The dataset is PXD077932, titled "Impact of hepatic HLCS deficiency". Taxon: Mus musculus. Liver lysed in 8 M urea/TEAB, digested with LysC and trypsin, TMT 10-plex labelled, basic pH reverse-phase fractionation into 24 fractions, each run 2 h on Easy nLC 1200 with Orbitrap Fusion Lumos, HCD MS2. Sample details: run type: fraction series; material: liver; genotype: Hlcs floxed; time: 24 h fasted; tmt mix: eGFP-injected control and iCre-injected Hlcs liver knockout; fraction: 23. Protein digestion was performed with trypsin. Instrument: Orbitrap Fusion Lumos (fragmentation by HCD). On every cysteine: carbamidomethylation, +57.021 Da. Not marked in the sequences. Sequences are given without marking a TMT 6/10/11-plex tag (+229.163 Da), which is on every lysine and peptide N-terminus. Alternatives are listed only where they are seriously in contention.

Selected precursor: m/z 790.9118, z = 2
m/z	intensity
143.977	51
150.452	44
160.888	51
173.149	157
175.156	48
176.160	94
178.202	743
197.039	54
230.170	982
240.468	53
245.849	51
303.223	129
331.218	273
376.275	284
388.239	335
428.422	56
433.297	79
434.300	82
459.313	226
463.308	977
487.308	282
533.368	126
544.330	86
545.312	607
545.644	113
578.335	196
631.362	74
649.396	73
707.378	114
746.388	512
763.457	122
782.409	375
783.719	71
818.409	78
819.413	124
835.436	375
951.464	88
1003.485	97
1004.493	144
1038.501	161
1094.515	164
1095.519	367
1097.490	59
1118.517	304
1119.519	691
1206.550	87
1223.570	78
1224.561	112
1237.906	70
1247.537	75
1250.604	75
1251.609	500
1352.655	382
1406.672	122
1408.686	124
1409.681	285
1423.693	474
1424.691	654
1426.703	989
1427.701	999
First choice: TGVGSDQEDSK, 99%
Mods: only the fixed ones; Elemental formula: C59[13C]8H111N15[15N]2O26; Calculated mass: 1579.8095 Da; Explained intensity: 37%; Organism: Mus musculus
Assigned peaks: y1 (376.28), y2 (463.31), y3 (578.34), y4 (707.38), y5 (835.44), y8 (1094.52), y10 (1250.60), b1 (331.22), b2 (388.24), b3 (487.31), b4 (544.33), b5 (631.36), b6 (746.39), b8 (1003.49), b9 (1118.52), y5-NH3 (818.41), a1 (303.22), a3 (459.31), intact tag (230.17)